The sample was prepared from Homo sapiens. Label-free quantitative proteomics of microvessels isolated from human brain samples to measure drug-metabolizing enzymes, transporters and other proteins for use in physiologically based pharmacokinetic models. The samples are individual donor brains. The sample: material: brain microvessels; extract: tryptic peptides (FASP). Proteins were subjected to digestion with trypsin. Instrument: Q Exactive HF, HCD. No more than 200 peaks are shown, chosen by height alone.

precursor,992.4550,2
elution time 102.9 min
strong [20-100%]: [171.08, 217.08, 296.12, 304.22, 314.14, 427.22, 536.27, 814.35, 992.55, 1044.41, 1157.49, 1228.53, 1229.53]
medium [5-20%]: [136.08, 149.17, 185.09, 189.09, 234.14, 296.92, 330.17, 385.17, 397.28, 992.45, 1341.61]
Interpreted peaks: 136.08 is imm(Y); 185.09 is internal-PS; 189.09 is a_2; 217.08 is b_2; 234.14 is y_2; 296.12 is internal-PSE-H2O; 314.14 is internal-PSE; 330.17 is b_3; 427.22 is b_4; 536.27 is y_6; 814.35 is y_8; 992.45 is p^2; 1044.41 is y_10; 1157.49 is y_11; 1228.53 is y_12; 1229.53 is y_12 iso1; 1341.61 is y_13
Call: SEIPSEIAIDDYDSSGASK (confidence 99%)
Elemental formula: C83H130N20O36
Precursor error: -0.1 ppm
Intensity explained: 83%
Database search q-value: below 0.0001
Taxon: Homo sapiens
Neutral mass: 1982.895 Da
Order taken from the database: S1-E2, S5-E6, Y12-D13, S14-A17, S18-K19